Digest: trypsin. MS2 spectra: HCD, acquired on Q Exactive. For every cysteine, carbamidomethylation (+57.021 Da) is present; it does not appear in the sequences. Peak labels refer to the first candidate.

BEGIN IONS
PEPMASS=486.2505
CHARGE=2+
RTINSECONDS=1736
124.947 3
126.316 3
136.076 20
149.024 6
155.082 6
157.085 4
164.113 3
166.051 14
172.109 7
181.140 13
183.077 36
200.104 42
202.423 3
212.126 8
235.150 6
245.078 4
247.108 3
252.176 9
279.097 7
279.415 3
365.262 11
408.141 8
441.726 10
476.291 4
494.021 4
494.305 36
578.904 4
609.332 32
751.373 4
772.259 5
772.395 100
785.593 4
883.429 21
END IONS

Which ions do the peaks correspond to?
181.14 y1, 252.18 y2, 365.26 y3, 494.31 y4, 609.33 y5, 772.40 y6, 200.10 b2, 164.11 y1-NH3, 235.15 y2-NH3, 476.29 y4-H2O, 883.43 y7-NH3, 441.73 y7-H2O 2+, 183.08 b2-NH3, 172.11 a2, 245.08 DE internal, 279.10 YD internal, 408.14 YDE internal, 136.08 Imm-Y

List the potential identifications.
1. AQYDELAR(+6.02): almost certain, 99%

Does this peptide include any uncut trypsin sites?
None were missed.